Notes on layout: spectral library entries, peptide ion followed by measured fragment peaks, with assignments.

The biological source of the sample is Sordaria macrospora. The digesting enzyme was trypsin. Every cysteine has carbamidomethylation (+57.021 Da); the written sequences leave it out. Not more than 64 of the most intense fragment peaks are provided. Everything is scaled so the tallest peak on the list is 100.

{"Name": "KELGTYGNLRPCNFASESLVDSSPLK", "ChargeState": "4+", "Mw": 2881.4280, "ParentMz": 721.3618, "ions": [[199.072, 7.3, "int SE-H2O"], [201.124, 3.8, "int SL"], [213.160, 8.6, "int LV"], [215.139, 6.4], [217.082, 6.2, "int SE"], [240.134, 4.4, "b2-H2O"], [263.070, 5.5], [286.104, 12.0], [296.196, 6.5], [314.208, 6.8], [331.208, 4.2], [334.106, 9.0], [357.250, 34.6, "y3"], [409.281, 5.6], [427.291, 4.9], [430.280, 4.2], [444.282, 11.5, "y4"], [531.315, 29.9, "y5"], [645.852, 10.6], [646.343, 93.0, "y6"], [673.366, 5.0], [695.373, 5.9], [695.874, 12.5], [696.361, 4.0], [745.410, 100.0, "y7"], [751.930, 4.0], [788.396, 6.5], [804.391, 3.8], [833.464, 8.2], [833.955, 16.3], [847.423, 3.9], [858.496, 23.9, "y8"], [902.430, 24.6], [904.934, 4.9, "b16++"], [915.493, 6.2], [945.527, 33.2, "y9"], [951.009, 5.4], [995.974, 4.9], [1004.975, 7.8], [1015.516, 17.2], [1042.466, 4.3], [1074.566, 4.1, "y10"], [1129.601, 10.7], [1132.611, 12.8, "b10"], [1161.605, 21.6, "y11"], [1229.646, 4.3], [1230.650, 24.0], [1503.736, 70.2, "b13"], [1623.811, 15.4], [1633.780, 4.6, "b14-NH3"], [1650.800, 37.5, "b14"], [1694.851, 10.2], [1704.812, 10.5, "b15-NH3"], [1721.846, 46.0, "b15"], [1790.864, 17.9, "b16-H2O"], [1809.884, 32.0], [1919.907, 12.9, "b17-H2O"], [1937.923, 33.2, "b17"], [1989.933, 9.6], [2006.939, 87.6, "b18-H2O"], [2024.950, 42.6, "b18"], [2046.913, 12.7], [2121.023, 10.7, "b19-NH3"], [2139.042, 16.3]]}
ID confidence: almost certain, 99%

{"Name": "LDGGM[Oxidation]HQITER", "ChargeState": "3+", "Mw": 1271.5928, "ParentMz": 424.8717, "ions": [[110.071, 32.5, "H immonium"], [126.448, 3.2], [129.102, 7.4], [157.133, 11.0], [158.092, 6.2, "y1-NH3"], [173.056, 2.8, "int DG"], [175.119, 45.4, "y1"], [183.113, 42.8], [201.124, 45.6, "a2"], [221.103, 3.6], [229.118, 30.5, "b2"], [230.077, 20.0, "int DGG"], [231.098, 3.8, "int TE"], [266.124, 8.7, "int HQ"], [287.134, 2.6, "y2-NH3"], [301.839, 7.6], [304.160, 8.6, "y2"], [307.150, 7.7], [335.145, 7.1], [352.171, 3.4], [371.148, 4.3], [374.690, 10.9], [377.112, 3.4, "int DGGM[Oxidation]"], [392.209, 47.3, "y6++"], [399.146, 4.4, "int GGM[Oxidation]H"], [405.209, 46.4, "y3"], [422.176, 6.4], [433.726, 13.1, "y7-CH4SO++"], [450.171, 9.6], [462.238, 8.9, "y8-CH4SO++"], [463.204, 9.2], [465.723, 3.6, "y7++"], [481.741, 3.0], [482.234, 8.7], [486.174, 3.4], [490.749, 80.9, "y9-CH4SO++"], [494.236, 5.0, "y8++"], [505.734, 4.4], [518.293, 70.6, "y4"], [522.750, 60.4, "y9++"], [527.204, 4.9], [530.253, 3.7], [530.745, 6.7], [548.262, 100.0, "y10-CH4SO++"], [562.744, 3.4], [576.291, 3.1], [578.229, 7.9], [580.262, 60.1, "y10++"], [624.214, 2.7], [628.337, 9.3, "y5-H2O"], [629.325, 10.5, "y5-NH3"], [640.288, 4.3], [642.225, 7.6], [646.351, 95.2, "y5"], [691.316, 3.3, "b7-CH4SO"], [694.957, 2.6], [755.318, 3.1, "b7"], [759.459, 2.6], [783.408, 69.8, "y6"], [866.432, 2.6], [994.467, 2.9], [1026.469, 4.8, "y9-H2O"], [1077.506, 53.8], [1141.501, 40.7, "y10-H2O"]]}
ID confidence: almost certain, 99%

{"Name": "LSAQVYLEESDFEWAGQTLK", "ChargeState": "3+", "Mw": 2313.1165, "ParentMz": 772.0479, "ions": [[159.079, 44.3], [183.113, 3.3, "b2-H2O"], [185.165, 7.6], [187.144, 4.7, "int TL-CO"], [200.103, 9.9, "int AQ"], [201.124, 7.6, "b2"], [213.160, 6.7], [215.139, 3.6, "int TL"], [230.129, 4.7, "int WA-CO"], [235.108, 5.6], [243.134, 6.5, "int LE"], [249.123, 5.4, "int FE-CO"], [249.159, 4.5, "int YL-CO"], [254.150, 6.5, "b3-H2O"], [258.124, 9.3, "int WA"], [259.093, 6.3, "int EE"], [260.197, 5.5, "y2"], [269.124, 6.4, "int SAQ-H2O"], [277.119, 10.1, "int FE"], [277.155, 6.0, "int YL"], [284.197, 6.7], [287.134, 18.6, "int SAQ"], [299.171, 4.2, "int AQV"], [361.244, 17.9, "y3"], [368.193, 3.3], [376.222, 4.6, "int VYL"], [382.208, 5.0, "b4-H2O"], [386.203, 9.6, "int SAQV"], [400.217, 13.9, "b4"], [443.140, 5.3], [454.263, 5.0], [461.159, 3.1], [470.274, 3.2], [471.292, 3.1, "y4-H2O"], [472.276, 5.9, "y4-NH3"], [479.175, 3.2, "int ESDF"], [481.277, 3.1, "b5-H2O"], [489.303, 3.2, "y4"], [499.291, 16.1, "b5"], [546.324, 78.3, "y5"], [590.213, 3.9], [617.361, 86.7, "y6"], [644.339, 7.5, "b6-H2O"], [645.331, 3.3, "b6-NH3"], [662.348, 20.1, "b6"], [719.274, 4.5], [737.288, 5.3], [775.428, 8.1, "b7"], [786.412, 4.5, "y7-NH3"], [803.438, 100.0, "y7"], [846.400, 6.8], [904.477, 10.5, "b8"], [914.468, 5.6, "y8-H2O"], [932.484, 40.7, "y8"], [961.431, 23.6], [1033.495, 3.7], [1074.516, 22.6], [1079.550, 21.8, "y9"], [1194.568, 7.4, "y10"], [1235.572, 9.8, "b11"], [1260.584, 10.5], [1282.607, 4.2], [1331.645, 11.9], [1892.608, 3.3]]}
ID confidence: almost certain, 99%

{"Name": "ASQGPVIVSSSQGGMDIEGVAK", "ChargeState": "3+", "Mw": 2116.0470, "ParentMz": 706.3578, "ions": [[147.113, 7.7, "y1"], [169.133, 6.2, "int PV-CO"], [175.072, 6.3, "int SS"], [186.087, 5.2, "int QG"], [197.128, 6.6, "int PV"], [198.088, 4.3, "int SQ-H2O"], [205.097, 7.8], [216.098, 10.6, "int SQ"], [218.150, 23.2, "y2"], [254.150, 6.2, "int GPV"], [256.128, 4.5], [262.119, 19.9], [271.176, 4.4], [299.171, 4.5], [301.114, 4.6], [305.161, 12.4], [310.213, 5.7, "int PVI"], [333.155, 12.7], [337.187, 9.6], [339.241, 4.6], [344.156, 7.0, "b4"], [365.181, 7.2], [367.235, 5.1, "int GPVI"], [374.239, 23.1, "y4"], [395.229, 5.0], [418.245, 8.2], [434.203, 6.2], [466.301, 5.4], [472.151, 5.0], [478.266, 6.8], [503.281, 21.6, "y5"], [505.241, 5.0], [522.264, 7.5, "b6-H2O"], [524.271, 6.1], [537.242, 4.6], [540.279, 11.5, "b6"], [547.292, 5.0], [616.367, 19.1, "y6"], [618.328, 5.1], [625.364, 5.1, "a7"], [635.354, 6.5, "b7-H2O"], [636.347, 6.3], [653.363, 23.5, "b7"], [724.343, 11.7, "y15-NH3++"], [731.394, 32.9, "y7"], [734.408, 4.5], [752.425, 12.2, "b8"], [759.327, 5.5], [795.395, 5.9], [817.406, 4.3], [852.407, 33.6], [862.435, 13.5, "y8"], [919.454, 30.3, "y9"], [967.437, 47.4], [976.471, 100.0, "y10"], [1080.517, 29.8], [1086.520, 14.1, "y11-H2O"], [1087.510, 20.4, "y11-NH3"], [1104.533, 5.8, "y11"], [1191.568, 11.6, "y12"], [1208.567, 8.5], [1265.595, 10.0], [1278.590, 8.7, "y13"], [1365.621, 8.8, "y14"]]}
ID confidence: almost certain, 98%